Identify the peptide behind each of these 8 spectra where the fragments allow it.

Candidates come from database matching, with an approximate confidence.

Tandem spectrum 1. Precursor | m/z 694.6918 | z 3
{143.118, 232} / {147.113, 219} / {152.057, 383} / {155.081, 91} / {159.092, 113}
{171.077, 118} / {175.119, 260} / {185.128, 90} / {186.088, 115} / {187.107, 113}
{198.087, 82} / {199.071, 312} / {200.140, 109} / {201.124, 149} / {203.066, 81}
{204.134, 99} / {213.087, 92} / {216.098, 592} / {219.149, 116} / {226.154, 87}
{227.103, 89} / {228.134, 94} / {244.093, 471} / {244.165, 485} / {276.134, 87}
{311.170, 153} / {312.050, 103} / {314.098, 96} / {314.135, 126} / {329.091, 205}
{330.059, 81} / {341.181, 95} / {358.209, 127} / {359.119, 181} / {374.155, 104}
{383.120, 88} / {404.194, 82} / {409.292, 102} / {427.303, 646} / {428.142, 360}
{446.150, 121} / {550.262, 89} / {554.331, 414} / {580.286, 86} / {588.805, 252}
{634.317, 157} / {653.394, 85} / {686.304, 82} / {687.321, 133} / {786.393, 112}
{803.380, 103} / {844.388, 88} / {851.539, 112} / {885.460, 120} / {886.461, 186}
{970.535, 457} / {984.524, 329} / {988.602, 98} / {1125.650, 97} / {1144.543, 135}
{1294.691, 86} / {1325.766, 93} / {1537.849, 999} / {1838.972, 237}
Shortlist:
1. (cam)-GEDSVPDTVHHVVVPVNPK (confidence 0.85)
What each peak is:
{143.118, 232} n/a / {147.113, 219} y1 / {152.057, 383} n/a / {155.081, 91} n/a / {159.092, 113} n/a
{171.077, 118} n/a / {175.119, 260} n/a / {185.128, 90} n/a / {186.088, 115} n/a / {187.107, 113} SV internal
{198.087, 82} n/a / {199.071, 312} n/a / {200.140, 109} n/a / {201.124, 149} TV internal / {203.066, 81} DS internal
{204.134, 99} n/a / {213.087, 92} PD internal / {216.098, 592} a2 / {219.149, 116} n/a / {226.154, 87} y2-H2O
{227.103, 89} n/a / {228.134, 94} n/a / {244.093, 471} b2 / {244.165, 485} y2 / {276.134, 87} n/a
{311.170, 153} PVN internal / {312.050, 103} n/a / {314.098, 96} n/a / {314.135, 126} PDT internal / {329.091, 205} n/a
{330.059, 81} n/a / {341.181, 95} y3-NH3 / {358.209, 127} y3 / {359.119, 181} b3 / {374.155, 104} n/a
{383.120, 88} n/a / {404.194, 82} n/a / {409.292, 102} n/a / {427.303, 646} n/a / {428.142, 360} b4-H2O
{446.150, 121} b4 / {550.262, 89} PDTVH internal / {554.331, 414} y5 / {580.286, 86} n/a / {588.805, 252} n/a
{634.317, 157} n/a / {653.394, 85} y6 / {686.304, 82} n/a / {687.321, 133} PDTVHH internal / {786.393, 112} n/a
{803.380, 103} n/a / {844.388, 88} n/a / {851.539, 112} y8 / {885.460, 120} n/a / {886.461, 186} n/a
{970.535, 457} n/a / {984.524, 329} y18^2+ / {988.602, 98} y9 / {1125.650, 97} y10 / {1144.543, 135} n/a
{1294.691, 86} n/a / {1325.766, 93} y12 / {1537.849, 999} y14 / {1838.972, 237} y17

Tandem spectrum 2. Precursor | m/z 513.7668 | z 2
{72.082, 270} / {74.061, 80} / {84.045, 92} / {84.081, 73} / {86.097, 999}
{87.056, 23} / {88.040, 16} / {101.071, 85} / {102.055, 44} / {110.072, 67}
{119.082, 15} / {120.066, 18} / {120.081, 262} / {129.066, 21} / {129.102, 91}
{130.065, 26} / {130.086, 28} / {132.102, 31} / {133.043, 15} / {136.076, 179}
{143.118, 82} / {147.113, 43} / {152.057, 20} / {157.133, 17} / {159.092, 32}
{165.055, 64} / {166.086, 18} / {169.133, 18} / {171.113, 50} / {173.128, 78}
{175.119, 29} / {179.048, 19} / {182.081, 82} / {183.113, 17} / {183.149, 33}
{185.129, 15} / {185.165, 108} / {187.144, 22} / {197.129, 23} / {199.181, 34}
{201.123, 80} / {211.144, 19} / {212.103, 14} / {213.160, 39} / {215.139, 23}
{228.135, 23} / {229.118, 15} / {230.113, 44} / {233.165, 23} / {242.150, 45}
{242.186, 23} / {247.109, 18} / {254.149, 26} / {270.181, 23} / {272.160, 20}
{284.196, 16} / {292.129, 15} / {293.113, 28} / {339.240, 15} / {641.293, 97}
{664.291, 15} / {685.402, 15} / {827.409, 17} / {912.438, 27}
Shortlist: no reliable match

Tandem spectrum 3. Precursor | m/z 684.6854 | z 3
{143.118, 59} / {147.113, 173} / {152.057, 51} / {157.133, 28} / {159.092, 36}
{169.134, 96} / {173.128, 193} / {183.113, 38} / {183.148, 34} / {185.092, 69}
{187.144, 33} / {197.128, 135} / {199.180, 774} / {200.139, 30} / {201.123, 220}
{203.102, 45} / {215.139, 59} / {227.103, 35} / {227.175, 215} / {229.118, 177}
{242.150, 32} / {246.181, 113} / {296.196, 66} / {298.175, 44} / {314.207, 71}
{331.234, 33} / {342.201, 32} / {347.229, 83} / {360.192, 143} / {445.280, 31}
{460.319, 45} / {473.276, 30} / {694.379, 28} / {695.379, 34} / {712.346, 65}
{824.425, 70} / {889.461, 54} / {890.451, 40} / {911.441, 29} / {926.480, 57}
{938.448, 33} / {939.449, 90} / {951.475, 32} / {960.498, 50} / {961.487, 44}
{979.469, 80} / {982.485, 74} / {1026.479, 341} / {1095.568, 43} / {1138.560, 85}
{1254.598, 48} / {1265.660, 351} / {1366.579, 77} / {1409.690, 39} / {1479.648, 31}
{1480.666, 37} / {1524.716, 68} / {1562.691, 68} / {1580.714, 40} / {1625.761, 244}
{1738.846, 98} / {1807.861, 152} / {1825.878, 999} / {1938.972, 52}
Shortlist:
1. LISLTDENALAGNEELTVK and a sodium ion in place of a proton (+21.982 Da), position not fixed by the fragments (confidence 0.90)
What each peak is:
{143.118, 59} n/a / {147.113, 173} y1 / {152.057, 51} n/a / {157.133, 28} n/a / {159.092, 36} n/a
{169.134, 96} n/a / {173.128, 193} IS-CO internal / {183.113, 38} IS-H2O internal / {183.148, 34} n/a / {185.092, 69} n/a
{187.144, 33} LT-CO internal / {197.128, 135} LT-H2O internal / {199.180, 774} a2 / {200.139, 30} n/a / {201.123, 220} IS internal
{203.102, 45} n/a / {215.139, 59} LT internal / {227.103, 35} n/a / {227.175, 215} b2 / {229.118, 177} n/a
{242.150, 32} LAG internal / {246.181, 113} y2 / {296.196, 66} b3-H2O / {298.175, 44} n/a / {314.207, 71} b3
{331.234, 33} n/a / {342.201, 32} n/a / {347.229, 83} y3 / {360.192, 143} n/a / {445.280, 31} n/a
{460.319, 45} n/a / {473.276, 30} n/a / {694.379, 28} n/a / {695.379, 34} n/a / {712.346, 65} n/a
{824.425, 70} n/a / {889.461, 54} n/a / {890.451, 40} n/a / {911.441, 29} y8 / {926.480, 57} n/a
{938.448, 33} n/a / {939.449, 90} n/a / {951.475, 32} n/a / {960.498, 50} n/a / {961.487, 44} n/a
{979.469, 80} n/a / {982.485, 74} y9 / {1026.479, 341} n/a / {1095.568, 43} y10 / {1138.560, 85} n/a
{1254.598, 48} n/a / {1265.660, 351} n/a / {1366.579, 77} n/a / {1409.690, 39} y13 / {1479.648, 31} n/a
{1480.666, 37} n/a / {1524.716, 68} y14 / {1562.691, 68} n/a / {1580.714, 40} n/a / {1625.761, 244} y15
{1738.846, 98} y16 / {1807.861, 152} y17-H2O / {1825.878, 999} y17 / {1938.972, 52} y18

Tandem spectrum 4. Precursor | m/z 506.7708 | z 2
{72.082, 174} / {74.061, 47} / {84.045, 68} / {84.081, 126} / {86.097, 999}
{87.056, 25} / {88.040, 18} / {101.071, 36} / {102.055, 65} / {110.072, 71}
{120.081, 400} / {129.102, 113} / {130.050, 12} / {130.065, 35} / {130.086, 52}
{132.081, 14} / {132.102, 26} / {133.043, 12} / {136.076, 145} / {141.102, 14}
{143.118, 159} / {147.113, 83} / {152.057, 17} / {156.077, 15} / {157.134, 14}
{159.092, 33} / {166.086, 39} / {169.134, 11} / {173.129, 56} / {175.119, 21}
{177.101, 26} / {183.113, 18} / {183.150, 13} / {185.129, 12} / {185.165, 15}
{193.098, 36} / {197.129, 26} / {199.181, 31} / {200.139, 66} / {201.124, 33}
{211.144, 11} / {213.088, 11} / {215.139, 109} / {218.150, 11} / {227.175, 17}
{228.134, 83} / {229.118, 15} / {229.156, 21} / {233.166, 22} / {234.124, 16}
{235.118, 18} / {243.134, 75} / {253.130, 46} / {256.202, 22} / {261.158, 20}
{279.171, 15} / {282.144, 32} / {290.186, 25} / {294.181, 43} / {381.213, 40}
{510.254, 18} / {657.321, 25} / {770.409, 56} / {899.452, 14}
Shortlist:
1. IELFESFK (confidence 0.98)
What each peak is:
{72.082, 174} n/a / {74.061, 47} n/a / {84.045, 68} Imm-E-H2O / {84.081, 126} Imm-K-NH3 / {86.097, 999} Imm-L/I
{87.056, 25} n/a / {88.040, 18} n/a / {101.071, 36} n/a / {102.055, 65} Imm-E / {110.072, 71} n/a
{120.081, 400} Imm-F / {129.102, 113} y1-H2O / {130.050, 12} n/a / {130.065, 35} n/a / {130.086, 52} y1-NH3
{132.081, 14} n/a / {132.102, 26} n/a / {133.043, 12} n/a / {136.076, 145} n/a / {141.102, 14} n/a
{143.118, 159} n/a / {147.113, 83} y1 / {152.057, 17} n/a / {156.077, 15} n/a / {157.134, 14} n/a
{159.092, 33} n/a / {166.086, 39} n/a / {169.134, 11} n/a / {173.129, 56} n/a / {175.119, 21} n/a
{177.101, 26} n/a / {183.113, 18} n/a / {183.150, 13} n/a / {185.129, 12} n/a / {185.165, 15} n/a
{193.098, 36} n/a / {197.129, 26} n/a / {199.181, 31} n/a / {200.139, 66} n/a / {201.124, 33} n/a
{211.144, 11} n/a / {213.088, 11} n/a / {215.139, 109} a2 / {218.150, 11} n/a / {227.175, 17} n/a
{228.134, 83} n/a / {229.118, 15} n/a / {229.156, 21} n/a / {233.166, 22} LF-CO internal / {234.124, 16} n/a
{235.118, 18} n/a / {243.134, 75} b2 / {253.130, 46} n/a / {256.202, 22} n/a / {261.158, 20} LF internal
{279.171, 15} n/a / {282.144, 32} n/a / {290.186, 25} n/a / {294.181, 43} y2 / {381.213, 40} y3
{510.254, 18} y4 / {657.321, 25} y5 / {770.409, 56} y6 / {899.452, 14} y7

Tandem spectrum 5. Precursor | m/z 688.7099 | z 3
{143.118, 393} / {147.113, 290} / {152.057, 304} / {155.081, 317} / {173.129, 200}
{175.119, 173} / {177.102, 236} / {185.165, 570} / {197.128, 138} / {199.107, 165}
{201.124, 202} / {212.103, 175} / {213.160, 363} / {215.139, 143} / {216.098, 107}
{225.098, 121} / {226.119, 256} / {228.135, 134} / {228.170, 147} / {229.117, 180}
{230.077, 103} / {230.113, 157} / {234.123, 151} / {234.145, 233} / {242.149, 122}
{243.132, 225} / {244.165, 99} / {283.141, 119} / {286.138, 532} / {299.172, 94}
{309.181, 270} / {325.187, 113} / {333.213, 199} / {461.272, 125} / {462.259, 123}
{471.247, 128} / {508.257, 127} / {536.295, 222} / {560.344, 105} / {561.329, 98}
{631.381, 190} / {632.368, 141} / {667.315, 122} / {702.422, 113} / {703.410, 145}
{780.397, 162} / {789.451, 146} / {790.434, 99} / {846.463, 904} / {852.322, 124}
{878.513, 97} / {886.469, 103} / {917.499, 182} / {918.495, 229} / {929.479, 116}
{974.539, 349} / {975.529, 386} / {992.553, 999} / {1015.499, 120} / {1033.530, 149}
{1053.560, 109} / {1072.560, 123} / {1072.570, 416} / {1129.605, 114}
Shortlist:
1. VLLGAHSLSNPGAGSAAVQVSK via the M+1 peak (confidence 0.80)
What each peak is:
{143.118, 393} n/a / {147.113, 290} y1 / {152.057, 304} n/a / {155.081, 317} PG internal / {173.129, 200} SL-CO internal
{175.119, 173} n/a / {177.102, 236} n/a / {185.165, 570} a2 / {197.128, 138} n/a / {199.107, 165} n/a
{201.124, 202} SL internal / {212.103, 175} NP internal / {213.160, 363} b2 / {215.139, 143} n/a / {216.098, 107} AGS internal
{225.098, 121} HS internal / {226.119, 256} PGA internal / {228.135, 134} VQ internal / {228.170, 147} n/a / {229.117, 180} n/a
{230.077, 103} n/a / {230.113, 157} SAA internal / {234.123, 151} n/a / {234.145, 233} y2 / {242.149, 122} LGA internal
{243.132, 225} n/a / {244.165, 99} n/a / {283.141, 119} PGAG internal / {286.138, 532} n/a / {299.172, 94} AVQ internal
{309.181, 270} n/a / {325.187, 113} n/a / {333.213, 199} y3 / {461.272, 125} y4 / {462.259, 123} n/a
{471.247, 128} n/a / {508.257, 127} n/a / {536.295, 222} y12^2+ / {560.344, 105} y5 / {561.329, 98} n/a
{631.381, 190} y6 / {632.368, 141} n/a / {667.315, 122} n/a / {702.422, 113} y7 / {703.410, 145} n/a
{780.397, 162} n/a / {789.451, 146} y8 / {790.434, 99} n/a / {846.463, 904} y9 / {852.322, 124} n/a
{878.513, 97} b9 / {886.469, 103} n/a / {917.499, 182} y10 / {918.495, 229} y10 isotope / {929.479, 116} n/a
{974.539, 349} y11 / {975.529, 386} b10-NH3 / {992.553, 999} b10 / {1015.499, 120} n/a / {1033.530, 149} n/a
{1053.560, 109} y12-H2O / {1072.560, 123} n/a / {1072.570, 416} b11-NH3 / {1129.605, 114} b12-NH3

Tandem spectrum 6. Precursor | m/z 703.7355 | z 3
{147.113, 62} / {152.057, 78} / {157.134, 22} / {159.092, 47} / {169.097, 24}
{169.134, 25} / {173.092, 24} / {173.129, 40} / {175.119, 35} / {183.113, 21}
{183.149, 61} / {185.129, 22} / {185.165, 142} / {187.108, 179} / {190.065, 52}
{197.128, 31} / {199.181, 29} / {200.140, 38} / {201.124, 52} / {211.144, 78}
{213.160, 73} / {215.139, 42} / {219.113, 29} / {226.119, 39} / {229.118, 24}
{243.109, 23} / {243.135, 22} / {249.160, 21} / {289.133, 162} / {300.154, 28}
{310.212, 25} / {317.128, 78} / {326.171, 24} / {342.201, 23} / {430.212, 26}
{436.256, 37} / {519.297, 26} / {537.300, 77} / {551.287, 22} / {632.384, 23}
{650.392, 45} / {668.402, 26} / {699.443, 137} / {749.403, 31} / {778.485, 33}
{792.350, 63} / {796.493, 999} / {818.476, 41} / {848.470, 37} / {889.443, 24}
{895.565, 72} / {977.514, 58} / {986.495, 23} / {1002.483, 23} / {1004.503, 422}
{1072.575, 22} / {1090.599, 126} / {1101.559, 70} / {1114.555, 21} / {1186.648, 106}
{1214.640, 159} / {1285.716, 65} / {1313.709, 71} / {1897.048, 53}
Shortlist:
1. LVNQEVLADPLVPPQLTIK + a sodium ion in place of a proton (+21.982 Da) (site open) (confidence 0.40)
What each peak is:
{147.113, 62} y1 / {152.057, 78} n/a / {157.134, 22} LA-CO internal / {159.092, 47} n/a / {169.097, 24} n/a
{169.134, 25} VP-CO internal / {173.092, 24} n/a / {173.129, 40} n/a / {175.119, 35} n/a / {183.113, 21} n/a
{183.149, 61} PL-CO internal / {185.129, 22} LA internal / {185.165, 142} a2 / {187.108, 179} n/a / {190.065, 52} n/a
{197.128, 31} VP internal / {199.181, 29} n/a / {200.140, 38} n/a / {201.124, 52} EV-CO internal / {211.144, 78} PL internal
{213.160, 73} b2 / {215.139, 42} LT internal / {219.113, 29} n/a / {226.119, 39} PQ internal / {229.118, 24} EV internal
{243.109, 23} NQ internal / {243.135, 22} n/a / {249.160, 21} n/a / {289.133, 162} n/a / {300.154, 28} n/a
{310.212, 25} PLV internal / {317.128, 78} n/a / {326.171, 24} n/a / {342.201, 23} EVL internal / {430.212, 26} n/a
{436.256, 37} PPQL internal / {519.297, 26} n/a / {537.300, 77} PPQLT internal / {551.287, 22} n/a / {632.384, 23} n/a
{650.392, 45} PPQLTI internal / {668.402, 26} n/a / {699.443, 137} y6 / {749.403, 31} n/a / {778.485, 33} y7-H2O
{792.350, 63} n/a / {796.493, 999} y7 / {818.476, 41} n/a / {848.470, 37} n/a / {889.443, 24} n/a
{895.565, 72} y8 / {977.514, 58} n/a / {986.495, 23} b9-H2O / {1002.483, 23} n/a / {1004.503, 422} b9
{1072.575, 22} n/a / {1090.599, 126} n/a / {1101.559, 70} b10 / {1114.555, 21} n/a / {1186.648, 106} a11
{1214.640, 159} b11 / {1285.716, 65} a12 / {1313.709, 71} b12 / {1897.048, 53} y17

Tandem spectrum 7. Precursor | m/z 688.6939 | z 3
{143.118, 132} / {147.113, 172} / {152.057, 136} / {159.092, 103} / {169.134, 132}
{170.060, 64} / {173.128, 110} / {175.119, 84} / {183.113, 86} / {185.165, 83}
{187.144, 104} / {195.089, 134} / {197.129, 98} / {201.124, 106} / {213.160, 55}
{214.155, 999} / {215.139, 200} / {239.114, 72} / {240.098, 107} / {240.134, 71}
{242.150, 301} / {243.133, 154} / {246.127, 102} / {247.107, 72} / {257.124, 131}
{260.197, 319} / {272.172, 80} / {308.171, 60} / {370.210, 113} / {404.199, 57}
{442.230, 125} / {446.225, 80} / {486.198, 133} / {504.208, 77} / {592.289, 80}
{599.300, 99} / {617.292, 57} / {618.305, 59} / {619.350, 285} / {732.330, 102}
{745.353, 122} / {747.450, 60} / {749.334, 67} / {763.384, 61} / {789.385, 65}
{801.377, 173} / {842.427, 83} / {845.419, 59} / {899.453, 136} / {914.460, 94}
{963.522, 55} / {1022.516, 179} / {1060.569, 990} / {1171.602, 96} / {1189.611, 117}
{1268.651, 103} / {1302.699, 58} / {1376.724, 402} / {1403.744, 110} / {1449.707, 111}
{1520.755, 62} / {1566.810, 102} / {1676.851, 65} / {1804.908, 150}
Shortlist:
1. (cam)-ALQQYTLEPSEKPFDLK (confidence 0.70)
What each peak is:
{143.118, 132} n/a / {147.113, 172} y1 / {152.057, 136} n/a / {159.092, 103} n/a / {169.134, 132} n/a
{170.060, 64} n/a / {173.128, 110} n/a / {175.119, 84} n/a / {183.113, 86} n/a / {185.165, 83} n/a
{187.144, 104} TL-CO internal / {195.089, 134} n/a / {197.129, 98} TL-H2O internal / {201.124, 106} n/a / {213.160, 55} n/a
{214.155, 999} a2 / {215.139, 200} TL internal / {239.114, 72} n/a / {240.098, 107} n/a / {240.134, 71} n/a
{242.150, 301} b2 / {243.133, 154} LE internal / {246.127, 102} n/a / {247.107, 72} n/a / {257.124, 131} QQ internal
{260.197, 319} y2 / {272.172, 80} n/a / {308.171, 60} n/a / {370.210, 113} b3 / {404.199, 57} n/a
{442.230, 125} PSEK internal / {446.225, 80} n/a / {486.198, 133} n/a / {504.208, 77} n/a / {592.289, 80} n/a
{599.300, 99} n/a / {617.292, 57} n/a / {618.305, 59} n/a / {619.350, 285} y5 / {732.330, 102} n/a
{745.353, 122} b6-NH3 / {747.450, 60} y6 / {749.334, 67} n/a / {763.384, 61} b13-NH3^2+ / {789.385, 65} n/a
{801.377, 173} n/a / {842.427, 83} n/a / {845.419, 59} b14^2+ / {899.453, 136} n/a / {914.460, 94} n/a
{963.522, 55} y8 / {1022.516, 179} n/a / {1060.569, 990} y9 / {1171.602, 96} y10-H2O / {1189.611, 117} y10
{1268.651, 103} n/a / {1302.699, 58} y11 / {1376.724, 402} n/a / {1403.744, 110} y12 / {1449.707, 111} n/a
{1520.755, 62} n/a / {1566.810, 102} y13 / {1676.851, 65} y14-H2O / {1804.908, 150} n/a

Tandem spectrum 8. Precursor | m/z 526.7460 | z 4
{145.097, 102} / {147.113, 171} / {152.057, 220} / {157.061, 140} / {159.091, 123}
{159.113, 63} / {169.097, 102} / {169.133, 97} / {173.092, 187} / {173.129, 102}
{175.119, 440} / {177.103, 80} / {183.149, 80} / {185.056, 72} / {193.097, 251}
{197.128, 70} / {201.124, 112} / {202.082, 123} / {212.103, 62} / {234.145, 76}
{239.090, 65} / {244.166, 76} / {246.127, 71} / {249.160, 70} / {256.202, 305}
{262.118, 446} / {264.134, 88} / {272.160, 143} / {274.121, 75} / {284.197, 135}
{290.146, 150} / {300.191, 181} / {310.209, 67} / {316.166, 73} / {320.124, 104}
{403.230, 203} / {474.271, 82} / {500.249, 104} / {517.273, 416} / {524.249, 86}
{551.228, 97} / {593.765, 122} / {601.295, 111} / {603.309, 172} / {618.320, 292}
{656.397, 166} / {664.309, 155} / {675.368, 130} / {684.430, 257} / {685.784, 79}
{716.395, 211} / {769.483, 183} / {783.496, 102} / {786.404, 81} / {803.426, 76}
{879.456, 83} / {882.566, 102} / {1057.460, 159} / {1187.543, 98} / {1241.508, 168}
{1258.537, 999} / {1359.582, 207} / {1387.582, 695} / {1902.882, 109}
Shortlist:
1. SNPVHEIQSLDEVTNLDR + a calcium ion in place of two protons (+37.947 Da) (site open) (confidence 0.90)
What each peak is:
{145.097, 102} n/a / {147.113, 171} n/a / {152.057, 220} n/a / {157.061, 140} n/a / {159.091, 123} n/a
{159.113, 63} n/a / {169.097, 102} n/a / {169.133, 97} n/a / {173.092, 187} n/a / {173.129, 102} n/a
{175.119, 440} y1 / {177.103, 80} n/a / {183.149, 80} n/a / {185.056, 72} b2-NH3 / {193.097, 251} n/a
{197.128, 70} n/a / {201.124, 112} n/a / {202.082, 123} b2 / {212.103, 62} n/a / {234.145, 76} n/a
{239.090, 65} n/a / {244.166, 76} n/a / {246.127, 71} n/a / {249.160, 70} n/a / {256.202, 305} n/a
{262.118, 446} n/a / {264.134, 88} n/a / {272.160, 143} n/a / {274.121, 75} n/a / {284.197, 135} n/a
{290.146, 150} y2 / {300.191, 181} n/a / {310.209, 67} n/a / {316.166, 73} n/a / {320.124, 104} n/a
{403.230, 203} y3 / {474.271, 82} n/a / {500.249, 104} y4-NH3 / {517.273, 416} y4 / {524.249, 86} n/a
{551.228, 97} n/a / {593.765, 122} n/a / {601.295, 111} y5-NH3 / {603.309, 172} n/a / {618.320, 292} y5
{656.397, 166} n/a / {664.309, 155} b6 / {675.368, 130} n/a / {684.430, 257} n/a / {685.784, 79} b12-NH3^2+
{716.395, 211} n/a / {769.483, 183} n/a / {783.496, 102} n/a / {786.404, 81} n/a / {803.426, 76} n/a
{879.456, 83} n/a / {882.566, 102} n/a / {1057.460, 159} n/a / {1187.543, 98} n/a / {1241.508, 168} b11-NH3
{1258.537, 999} b11 / {1359.582, 207} a12 / {1387.582, 695} b12 / {1902.882, 109} y16

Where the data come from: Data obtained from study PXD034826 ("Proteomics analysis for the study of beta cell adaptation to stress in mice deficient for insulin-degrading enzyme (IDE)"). The sample was sourced from Mus musculus. The study asks how deficiency of insulin-degrading enzyme (IDE) affects protein homeostasis and the unfolded protein response in pancreatic beta cells. Islets from three IDE knockout and three wild-type non-obese diabetic (NOD) mice were compared by label-free proteomics, each sample injected three times. Protease for the digest: trypsin. The mass spectrometer was timsTOF. The software merged each recognised isotope cluster into one peak at charge 1.